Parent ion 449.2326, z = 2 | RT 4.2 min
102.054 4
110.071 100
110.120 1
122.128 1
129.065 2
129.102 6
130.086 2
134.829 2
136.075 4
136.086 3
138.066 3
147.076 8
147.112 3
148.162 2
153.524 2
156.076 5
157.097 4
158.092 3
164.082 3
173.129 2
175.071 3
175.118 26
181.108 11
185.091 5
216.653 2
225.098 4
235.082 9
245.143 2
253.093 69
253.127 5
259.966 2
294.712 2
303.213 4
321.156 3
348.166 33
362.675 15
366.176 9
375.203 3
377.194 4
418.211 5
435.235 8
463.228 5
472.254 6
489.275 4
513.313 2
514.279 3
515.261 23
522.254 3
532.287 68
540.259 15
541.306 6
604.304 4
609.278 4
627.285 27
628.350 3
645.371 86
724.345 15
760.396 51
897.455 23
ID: HDLPPYR (confident, 99%)
PTMs: none; Formula: C41H60N12O11; Error: +0.2 ppm; Share of listed intensity explained: 73%; Precursor neutral mass: 896.451 Da; Order not fixed by the main ion series: P5-Y6
Fragment matches:
110.07	H immonium
136.08	Y immonium
158.09	y1-NH3
175.12	y1
225.10	a2
235.08	b2-H2O
253.09	b2
321.16	y2-NH3
348.17	b3-H2O
366.18	b3
418.21	y3-NH3
435.24	y3
463.23	b4
514.28	y4-H2O
515.26	y4-NH3
532.29	y4
628.35	y5-NH3
645.37	y5
760.40	y6
897.46	precursor

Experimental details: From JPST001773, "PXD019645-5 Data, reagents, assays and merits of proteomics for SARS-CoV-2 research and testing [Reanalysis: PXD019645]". The digesting enzyme was trypsin. The instrument in this experiment was Orbitrap Fusion Lumos.